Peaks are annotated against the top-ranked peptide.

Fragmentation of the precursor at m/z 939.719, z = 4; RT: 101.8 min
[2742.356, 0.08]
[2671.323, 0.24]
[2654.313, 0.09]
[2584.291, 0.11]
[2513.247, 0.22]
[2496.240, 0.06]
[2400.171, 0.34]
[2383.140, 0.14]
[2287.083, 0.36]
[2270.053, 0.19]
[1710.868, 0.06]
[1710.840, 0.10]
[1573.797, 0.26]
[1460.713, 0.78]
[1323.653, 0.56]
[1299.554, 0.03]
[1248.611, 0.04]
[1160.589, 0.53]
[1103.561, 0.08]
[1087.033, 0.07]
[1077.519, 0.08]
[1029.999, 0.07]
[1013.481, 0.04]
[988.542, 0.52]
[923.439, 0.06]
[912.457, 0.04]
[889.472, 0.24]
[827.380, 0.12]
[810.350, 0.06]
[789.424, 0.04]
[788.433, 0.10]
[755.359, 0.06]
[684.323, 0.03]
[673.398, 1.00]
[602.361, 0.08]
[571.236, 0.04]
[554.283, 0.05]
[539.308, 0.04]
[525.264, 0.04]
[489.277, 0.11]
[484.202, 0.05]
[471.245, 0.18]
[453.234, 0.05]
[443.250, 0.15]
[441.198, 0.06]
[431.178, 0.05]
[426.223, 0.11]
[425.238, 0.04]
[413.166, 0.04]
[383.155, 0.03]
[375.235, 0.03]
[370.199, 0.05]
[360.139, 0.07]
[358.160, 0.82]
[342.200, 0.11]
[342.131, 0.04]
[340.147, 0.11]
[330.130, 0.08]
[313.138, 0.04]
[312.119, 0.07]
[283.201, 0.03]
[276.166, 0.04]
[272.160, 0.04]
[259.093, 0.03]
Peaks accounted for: 259.093 internal EE, 272.160 internal SAL, 276.166 y2, 312.119 internal EEA-H2O, 330.130 internal EEA, 340.147 b3-H2O, 342.131 internal TEE-H2O, 342.200 internal DLL, 358.160 b3, 360.139 internal TEE, 375.235 y3, 431.178 internal TEEA, 443.250 a4, 453.234 b4-H2O, 471.245 b4, 489.277 y4, 602.361 y5, 673.398 y6, 788.433 y7, 889.472 y8, 923.439 b25+++, 988.542 y9, 1029.999 y18++, 1087.033 y19++, 1103.561 y10, 1160.589 y11, 1248.611 y22-NH3++, 1323.653 y12, 1460.713 y13, 1573.797 y14, 1710.868 y15, 2270.053 y20-NH3, 2287.083 y20, 2383.140 y21-NH3, 2400.171 y21, 2496.240 y22-NH3, 2513.247 y22, 2584.291 y23, 2654.313 y24-NH3, 2671.323 y24, 2742.356 y25
Assignment: LEDLLTEEAASALLNNSNFHLHYGDVTDALNVTR
Match confidence: high
Formula: C163H255N45O57; Monoisotopic mass: 3754.8438 Da; Bond coverage: 24 of 33; Protein's organism: Priestia megaterium; Observed mass: 3754.847 Da; Stretches of unproven order: L1-D3, L5-A9, S17-F19, T33-R34

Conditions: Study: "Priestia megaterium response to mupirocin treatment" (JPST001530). The sample was obtained from Priestia megaterium NBRC 15308 = ATCC 14581. Sample details: strain: NBRC 15308 (ATCC 14581). Digestion of the proteins employed trypsin. Instrument: Q Exactive.